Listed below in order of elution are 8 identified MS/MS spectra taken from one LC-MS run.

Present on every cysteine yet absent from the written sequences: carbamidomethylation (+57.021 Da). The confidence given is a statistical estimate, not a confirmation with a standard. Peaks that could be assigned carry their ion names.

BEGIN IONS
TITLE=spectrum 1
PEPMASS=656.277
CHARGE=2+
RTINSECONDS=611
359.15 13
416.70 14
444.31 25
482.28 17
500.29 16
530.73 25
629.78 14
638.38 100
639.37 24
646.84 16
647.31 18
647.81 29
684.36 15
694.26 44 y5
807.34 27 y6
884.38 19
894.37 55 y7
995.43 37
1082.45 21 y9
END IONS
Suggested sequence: SAASTSIDEDCR
Estimated confidence: fairly high
Residues whose order the peaks leave open: S1-A3, S4-T5, D8-R12

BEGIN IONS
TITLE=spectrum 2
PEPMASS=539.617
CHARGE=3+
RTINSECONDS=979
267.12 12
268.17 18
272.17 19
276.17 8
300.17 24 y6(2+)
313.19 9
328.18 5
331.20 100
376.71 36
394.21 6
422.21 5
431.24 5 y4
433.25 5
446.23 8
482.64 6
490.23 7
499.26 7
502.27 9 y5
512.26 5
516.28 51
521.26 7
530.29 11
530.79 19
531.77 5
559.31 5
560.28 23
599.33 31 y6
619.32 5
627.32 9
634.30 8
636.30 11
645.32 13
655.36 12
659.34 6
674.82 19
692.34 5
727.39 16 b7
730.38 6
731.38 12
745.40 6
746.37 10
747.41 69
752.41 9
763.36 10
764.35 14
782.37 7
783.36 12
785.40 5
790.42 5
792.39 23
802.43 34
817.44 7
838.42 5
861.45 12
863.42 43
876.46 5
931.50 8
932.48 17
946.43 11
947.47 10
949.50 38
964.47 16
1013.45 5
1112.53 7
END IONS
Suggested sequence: VGDKVDLYGAPAQGAR
Estimated confidence: fairly high
Residues whose order the peaks leave open: V1-L7, Y8-A10, Q13-R16
Looks chimeric with: KFGSVLDPSK/2 at m/z 539.30, with 276.17 = b2, 331.20 = y3, 446.23 = y4, 747.41 = b7, 802.43 = y8, 949.50 = y9

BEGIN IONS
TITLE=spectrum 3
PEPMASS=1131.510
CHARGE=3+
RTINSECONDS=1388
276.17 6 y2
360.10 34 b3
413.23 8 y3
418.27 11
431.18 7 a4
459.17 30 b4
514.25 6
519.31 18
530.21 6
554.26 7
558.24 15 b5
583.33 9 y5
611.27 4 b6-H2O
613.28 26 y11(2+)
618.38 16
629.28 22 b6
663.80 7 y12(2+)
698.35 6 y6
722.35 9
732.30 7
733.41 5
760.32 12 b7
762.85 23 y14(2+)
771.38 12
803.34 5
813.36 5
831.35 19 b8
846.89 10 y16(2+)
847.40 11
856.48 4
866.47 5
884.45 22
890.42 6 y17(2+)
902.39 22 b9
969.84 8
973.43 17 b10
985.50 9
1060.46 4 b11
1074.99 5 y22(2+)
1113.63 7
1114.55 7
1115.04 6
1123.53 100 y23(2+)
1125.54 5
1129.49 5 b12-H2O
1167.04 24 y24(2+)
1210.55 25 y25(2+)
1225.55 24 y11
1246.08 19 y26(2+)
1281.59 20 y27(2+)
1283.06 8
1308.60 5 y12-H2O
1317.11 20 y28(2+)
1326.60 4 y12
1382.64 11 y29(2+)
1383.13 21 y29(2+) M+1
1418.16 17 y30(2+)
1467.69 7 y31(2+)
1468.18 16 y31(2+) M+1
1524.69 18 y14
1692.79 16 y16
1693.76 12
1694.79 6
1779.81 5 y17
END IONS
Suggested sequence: DEDVVAMAAASSPPSGGASPAPTTPEDADDAVHTR
Estimated confidence: high
Residues whose order the peaks leave open: D1-D3, P14-A18, P20-A21, P22-T23, P25-D29, A31-V32, T34-R35

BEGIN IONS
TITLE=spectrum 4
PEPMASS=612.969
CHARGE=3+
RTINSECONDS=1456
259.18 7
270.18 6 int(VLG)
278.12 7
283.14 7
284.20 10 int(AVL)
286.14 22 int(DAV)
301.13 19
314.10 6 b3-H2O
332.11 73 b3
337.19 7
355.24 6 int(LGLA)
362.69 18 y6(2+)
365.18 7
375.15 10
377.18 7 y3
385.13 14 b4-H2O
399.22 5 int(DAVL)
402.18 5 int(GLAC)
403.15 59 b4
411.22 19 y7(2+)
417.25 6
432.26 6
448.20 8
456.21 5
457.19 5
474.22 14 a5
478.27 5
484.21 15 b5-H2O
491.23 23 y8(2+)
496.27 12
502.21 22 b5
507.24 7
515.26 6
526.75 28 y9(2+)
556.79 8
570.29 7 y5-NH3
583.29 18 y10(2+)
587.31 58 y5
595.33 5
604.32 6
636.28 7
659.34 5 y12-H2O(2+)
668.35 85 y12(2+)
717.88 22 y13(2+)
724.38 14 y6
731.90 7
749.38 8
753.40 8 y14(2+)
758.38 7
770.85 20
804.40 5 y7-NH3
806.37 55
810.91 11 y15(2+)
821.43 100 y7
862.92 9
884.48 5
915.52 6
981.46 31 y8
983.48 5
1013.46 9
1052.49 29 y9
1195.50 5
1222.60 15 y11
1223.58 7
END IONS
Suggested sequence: SEDAVLGLACPHPLSDR
Estimated confidence: high
Residues whose order the peaks leave open: S1-E2, P13-L14, S15-R17

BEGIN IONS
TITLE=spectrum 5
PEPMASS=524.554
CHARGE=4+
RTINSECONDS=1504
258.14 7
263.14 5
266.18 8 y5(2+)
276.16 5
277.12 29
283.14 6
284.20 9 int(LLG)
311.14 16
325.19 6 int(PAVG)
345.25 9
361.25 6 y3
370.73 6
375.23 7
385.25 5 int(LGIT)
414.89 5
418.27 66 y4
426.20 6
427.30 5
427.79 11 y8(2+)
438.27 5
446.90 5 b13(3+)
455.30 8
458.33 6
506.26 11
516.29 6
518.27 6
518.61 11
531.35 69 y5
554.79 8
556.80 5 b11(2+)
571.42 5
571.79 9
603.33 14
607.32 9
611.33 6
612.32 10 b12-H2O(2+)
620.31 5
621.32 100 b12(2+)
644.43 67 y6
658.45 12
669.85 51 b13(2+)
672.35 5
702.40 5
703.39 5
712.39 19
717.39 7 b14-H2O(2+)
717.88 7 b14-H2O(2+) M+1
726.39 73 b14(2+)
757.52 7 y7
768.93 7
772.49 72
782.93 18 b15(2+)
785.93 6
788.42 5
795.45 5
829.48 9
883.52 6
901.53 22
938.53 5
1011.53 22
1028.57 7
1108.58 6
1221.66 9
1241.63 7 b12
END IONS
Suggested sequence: VMSEGKRPAVGEPLLLGITK
Estimated confidence: fairly high
Residues whose order the peaks leave open: V1-G11, I18-K20

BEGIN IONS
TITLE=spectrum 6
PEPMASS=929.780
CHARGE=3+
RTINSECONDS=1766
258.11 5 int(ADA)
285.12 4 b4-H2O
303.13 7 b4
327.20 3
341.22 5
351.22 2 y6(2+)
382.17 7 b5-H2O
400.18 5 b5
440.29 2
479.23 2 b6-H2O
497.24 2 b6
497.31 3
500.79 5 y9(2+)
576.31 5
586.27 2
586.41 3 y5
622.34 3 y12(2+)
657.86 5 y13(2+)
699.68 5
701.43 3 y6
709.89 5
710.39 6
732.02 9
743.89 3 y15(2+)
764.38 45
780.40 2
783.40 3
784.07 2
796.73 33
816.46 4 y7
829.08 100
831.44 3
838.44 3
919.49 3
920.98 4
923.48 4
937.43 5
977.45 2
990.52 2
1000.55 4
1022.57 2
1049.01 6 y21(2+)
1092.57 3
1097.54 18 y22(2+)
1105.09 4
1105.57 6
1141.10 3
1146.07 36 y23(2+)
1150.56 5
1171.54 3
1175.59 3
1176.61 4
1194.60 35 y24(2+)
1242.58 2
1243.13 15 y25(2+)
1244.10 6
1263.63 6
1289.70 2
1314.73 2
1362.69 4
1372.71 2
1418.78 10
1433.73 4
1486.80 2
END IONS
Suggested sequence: GSASPPPPPPEATDGDAGADALDDLLGRK
Estimated confidence: fairly high
Residues whose order the peaks leave open: G1-S4, P9-D14, G15-D16, G18-D20, A21-L22, L25-K29
Looks chimeric with: LVGGVAVINVGAATETEMK/2 at m/z 930.00, with 327.20 = b4, 497.31 = b6, 937.43 = y9, 1263.63 = y12, 1362.69 = y13, 1433.73 = y14

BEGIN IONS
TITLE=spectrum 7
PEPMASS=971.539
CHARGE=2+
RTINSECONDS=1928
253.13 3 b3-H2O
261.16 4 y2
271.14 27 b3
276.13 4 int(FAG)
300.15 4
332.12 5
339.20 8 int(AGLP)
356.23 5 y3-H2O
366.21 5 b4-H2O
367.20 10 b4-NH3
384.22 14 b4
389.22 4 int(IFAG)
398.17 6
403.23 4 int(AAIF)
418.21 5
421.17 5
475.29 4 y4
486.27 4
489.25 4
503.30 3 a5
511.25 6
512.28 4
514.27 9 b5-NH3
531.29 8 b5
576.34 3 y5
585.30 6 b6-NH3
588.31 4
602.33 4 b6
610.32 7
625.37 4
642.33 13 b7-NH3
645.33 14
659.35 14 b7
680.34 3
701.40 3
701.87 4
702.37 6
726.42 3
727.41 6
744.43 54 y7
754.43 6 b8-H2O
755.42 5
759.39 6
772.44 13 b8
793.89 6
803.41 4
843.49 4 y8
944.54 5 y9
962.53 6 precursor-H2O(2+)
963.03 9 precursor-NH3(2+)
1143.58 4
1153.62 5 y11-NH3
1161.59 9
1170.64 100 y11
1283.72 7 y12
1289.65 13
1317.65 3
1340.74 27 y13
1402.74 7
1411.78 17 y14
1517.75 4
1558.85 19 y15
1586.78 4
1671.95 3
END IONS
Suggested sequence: QAAIFAGLPETVPATTLNK
Estimated confidence: high
Residues whose order the peaks leave open: Q1-A3, P9-E10, P13-A14, T16-L17, N18-K19

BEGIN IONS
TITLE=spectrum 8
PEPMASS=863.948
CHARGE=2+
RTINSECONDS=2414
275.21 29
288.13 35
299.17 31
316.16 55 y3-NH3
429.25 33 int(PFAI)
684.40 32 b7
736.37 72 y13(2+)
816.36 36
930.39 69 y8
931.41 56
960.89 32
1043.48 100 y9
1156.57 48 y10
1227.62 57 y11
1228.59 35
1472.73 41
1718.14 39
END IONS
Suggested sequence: IAAPFAILDSMYTASR
Estimated confidence: fairly high
Residues whose order the peaks leave open: I1-A3, P4-F5, D9-R16

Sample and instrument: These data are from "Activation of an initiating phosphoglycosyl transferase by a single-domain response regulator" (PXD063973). Sample from Myxococcus xanthus DK 1622. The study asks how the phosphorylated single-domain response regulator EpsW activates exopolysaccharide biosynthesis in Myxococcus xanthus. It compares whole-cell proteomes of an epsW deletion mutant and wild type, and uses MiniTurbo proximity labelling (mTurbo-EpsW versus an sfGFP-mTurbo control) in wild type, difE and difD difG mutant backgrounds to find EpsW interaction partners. The peptides come from proteins digested with trypsin. Spectra were acquired by HCD fragmentation; the instrument was Orbitrap Exploris 480.